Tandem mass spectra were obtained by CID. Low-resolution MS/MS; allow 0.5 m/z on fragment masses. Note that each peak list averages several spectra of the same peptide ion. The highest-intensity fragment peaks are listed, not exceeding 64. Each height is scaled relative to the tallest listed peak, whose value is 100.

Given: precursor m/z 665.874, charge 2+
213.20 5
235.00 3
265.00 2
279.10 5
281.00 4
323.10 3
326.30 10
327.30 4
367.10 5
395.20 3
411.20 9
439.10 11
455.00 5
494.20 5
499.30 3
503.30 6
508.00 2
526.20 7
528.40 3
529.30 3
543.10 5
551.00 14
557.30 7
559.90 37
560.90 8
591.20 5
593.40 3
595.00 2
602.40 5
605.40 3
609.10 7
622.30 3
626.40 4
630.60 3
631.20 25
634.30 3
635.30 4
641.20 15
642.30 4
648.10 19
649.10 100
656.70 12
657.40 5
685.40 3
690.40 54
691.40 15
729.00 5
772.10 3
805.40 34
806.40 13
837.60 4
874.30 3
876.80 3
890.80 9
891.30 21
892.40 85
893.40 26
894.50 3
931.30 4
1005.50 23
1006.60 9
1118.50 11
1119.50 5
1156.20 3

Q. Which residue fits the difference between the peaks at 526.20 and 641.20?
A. The gap comes to 115.00. The residue that fits is aspartate (D), residue mass 115.03.

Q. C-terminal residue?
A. Arginine (R)

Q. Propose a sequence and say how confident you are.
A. LVLLSDPVTM(ox)AR
Assignment confidence: 99%
Next best: none close

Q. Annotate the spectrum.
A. b2 = 213.20; b3 = 326.30; a4 = 411.20; b4 = 439.10; y4 = 494.20; y9(2+) = 503.30; b5 = 526.20; y10-H2O(2+) = 551.00; y10(2+) = 559.90; y5 = 593.40; b6 = 641.20; b6 isotope = 642.30; p-H2O(2+) = 656.70; y6 = 690.40; y6 isotope = 691.40; y7 = 805.40; y7 isotope = 806.40; b8 = 837.60; y8-H2O = 874.30; y8 = 892.40; y8 isotope = 893.40; y9 = 1005.50; y9 isotope = 1006.60; y10 = 1118.50; y10 isotope = 1119.50

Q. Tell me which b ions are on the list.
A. b2, b3, b4, b5, b6 and b8.

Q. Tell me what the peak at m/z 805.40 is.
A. That peak, m/z 805.40, is y7: the last 7 residues (DPVTMAR), charge 1+.

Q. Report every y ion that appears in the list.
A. y4, y5, y6, y7, y8, y9 and y10.

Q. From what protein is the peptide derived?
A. Glucans biosynthesis glucosyltransferase H (mdoH, P62517), residues 799 to 810.